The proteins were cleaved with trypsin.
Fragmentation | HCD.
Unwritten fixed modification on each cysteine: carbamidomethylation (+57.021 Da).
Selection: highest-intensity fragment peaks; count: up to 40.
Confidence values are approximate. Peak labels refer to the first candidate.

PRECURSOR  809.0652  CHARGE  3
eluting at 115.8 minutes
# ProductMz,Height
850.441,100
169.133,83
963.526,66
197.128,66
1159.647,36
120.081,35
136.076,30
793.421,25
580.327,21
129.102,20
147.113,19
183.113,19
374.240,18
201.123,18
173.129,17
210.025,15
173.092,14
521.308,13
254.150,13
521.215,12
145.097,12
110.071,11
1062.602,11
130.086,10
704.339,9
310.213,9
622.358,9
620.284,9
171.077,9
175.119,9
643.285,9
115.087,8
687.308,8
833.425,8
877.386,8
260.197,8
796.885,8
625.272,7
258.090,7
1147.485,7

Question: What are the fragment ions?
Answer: 850.44 -> y8 | 169.13 -> int(PV-CO) | 963.53 -> y9 | 197.13 -> int(PV) | 1159.65 -> y11 | 120.08 -> immonium F | 793.42 -> y7 | 580.33 -> y11 2+ | 129.10 -> y1-H2O | 147.11 -> y1 | 183.11 -> b2-H2O | 374.24 -> y3 | 201.12 -> b2 | 173.13 -> a2 | 173.09 -> int(TA) | 521.31 -> y4 | 254.15 -> b3-H2O | 145.10 -> int(TA-CO) | 1062.60 -> y10 | 130.09 -> y1-NH3 | 310.21 -> int(PVI) | 622.36 -> y5 | 643.29 -> b7 | 877.39 -> b9 | 260.20 -> y2 | 625.27 -> b7-H2O | 258.09 -> int(PC) | 1147.49 -> b13-H2O

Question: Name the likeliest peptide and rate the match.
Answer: VTAGGPCSFGSGSTPVIGGNTFNLK
ID confidence: 99%

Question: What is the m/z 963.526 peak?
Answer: m/z 963.526 = y9; the last 9 residues (IGGNTFNLK), charge 1+.

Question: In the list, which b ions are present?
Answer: b2, b7 and b9.